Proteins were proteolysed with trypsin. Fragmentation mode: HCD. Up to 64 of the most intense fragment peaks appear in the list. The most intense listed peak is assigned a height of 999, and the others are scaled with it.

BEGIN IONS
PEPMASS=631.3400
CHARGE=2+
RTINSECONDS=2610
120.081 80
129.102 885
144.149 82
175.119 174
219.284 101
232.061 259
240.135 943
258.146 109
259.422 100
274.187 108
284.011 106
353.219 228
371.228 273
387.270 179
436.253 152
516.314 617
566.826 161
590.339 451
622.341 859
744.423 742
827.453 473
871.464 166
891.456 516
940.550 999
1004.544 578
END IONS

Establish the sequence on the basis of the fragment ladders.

Precursor (2+) at m/z 631.3400: neutral mass 1260.665 Da.

We read the y series from the C-terminus, starting from water plus a proton (19.018):
y1 175.119: +156.101 = R
y2 274.187: +99.068 = V
y3 387.270: +113.083 = L/I
y4 516.314: +129.044 = E
y6 744.423: +228.109 = a mass that would fit D + L/I, or E + V, or M + P
y7 891.456: +147.033 = M(+15.99)
y8 1004.544: +113.088 = L/I
End of the y ladder to MH+: 257.13 = a mass that would fit A + W, or E + K

From a start of one proton (1.007), the b ions read from the N-terminal end:
b2 258.146: +257.139 = a mass that would fit E + K, or R + T
b3 371.228: +113.082 = L/I

These steps get as far as <gap 257.139>LM(ox)<gap 228.109>ELVR, leaving the gaps open. I and L are not distinguished.

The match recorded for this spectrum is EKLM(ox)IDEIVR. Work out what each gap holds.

The gap of 257.139 is EK, calculated 257.138.
The gap of 228.109 is ID, calculated 228.111.
Calculated mass 1260.675 Da; observed 1260.665 Da.

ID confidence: 90%
Fragment matches:
- 175.119: y1
- 240.135: b2-H2O
- 258.146: b2
- 274.187: y2
- 353.219: b3-H2O
- 371.228: b3
- 387.270: y3
- 516.314: y4
- 566.826: y9 2+
- 622.341: precursor-H2O 2+
- 744.423: y6
- 891.456: y7
- 940.550: y8-CH4SO
- 1004.544: y8